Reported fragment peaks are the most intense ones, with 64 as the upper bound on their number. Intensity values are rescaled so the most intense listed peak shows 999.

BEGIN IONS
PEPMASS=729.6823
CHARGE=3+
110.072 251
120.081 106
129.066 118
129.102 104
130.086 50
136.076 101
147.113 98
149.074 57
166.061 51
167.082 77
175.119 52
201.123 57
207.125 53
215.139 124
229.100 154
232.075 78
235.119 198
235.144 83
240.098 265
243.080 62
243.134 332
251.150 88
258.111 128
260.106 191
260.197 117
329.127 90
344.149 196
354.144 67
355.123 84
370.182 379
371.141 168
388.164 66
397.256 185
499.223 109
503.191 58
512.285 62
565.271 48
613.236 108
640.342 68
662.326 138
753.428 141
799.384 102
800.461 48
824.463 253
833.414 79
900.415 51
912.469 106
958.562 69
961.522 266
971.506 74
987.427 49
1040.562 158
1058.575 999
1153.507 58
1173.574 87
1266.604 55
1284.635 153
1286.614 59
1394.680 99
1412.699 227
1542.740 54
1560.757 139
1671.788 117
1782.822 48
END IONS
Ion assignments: 110.07 = H immonium | 129.10 = y_1-H2O | 130.09 = y_1-NH3 | 147.11 = y_1 | 207.13 = int(PH-CO) | 215.14 = int(LE-CO) | 229.10 = a_2 | 235.12 = int(PH) | 240.10 = int(EQ-H2O) | 243.13 = int(LE) | 251.15 = int(HL) | 258.11 = int(EQ) | 260.11 = int(QM) | 260.20 = y_2 | 370.18 = b_3 | 388.16 = int(QMQ) | 397.26 = y_3 | 499.22 = b_4 | 503.19 = int(MQQD) | 512.29 = y_4 | 640.34 = y_5 | 662.33 = int(PHALQD) | 753.43 = y_6 | 824.46 = y_7 | 961.52 = y_8 | 1040.56 = y_9-H2O | 1058.58 = y_9 | 1284.64 = y_11-NH3 | 1412.70 = y_12-NH3 | 1542.74 = y_13-H2O | 1560.76 = y_13 | 1671.79 = y_14-NH3
Sequence: C[+39.9949]ILEQMQQDPHALQDHLK
Certainty: 0.70
Precursor neutral mass: 2186.025 Da

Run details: Species listed for the study: Spodoptera frugiperda and Trichoplusia ni. Sample conditions: strain: Sf21; material: cells; extract: tryptic peptides, high pH reversed-phase prefractionated; method: MaxQuant Andromeda peak list, HCD FTMS. The protein sample was treated with trypsin for digestion. Multiply charged fragments may be listed at their singly charged m/z, since the data were charge-deconvoluted.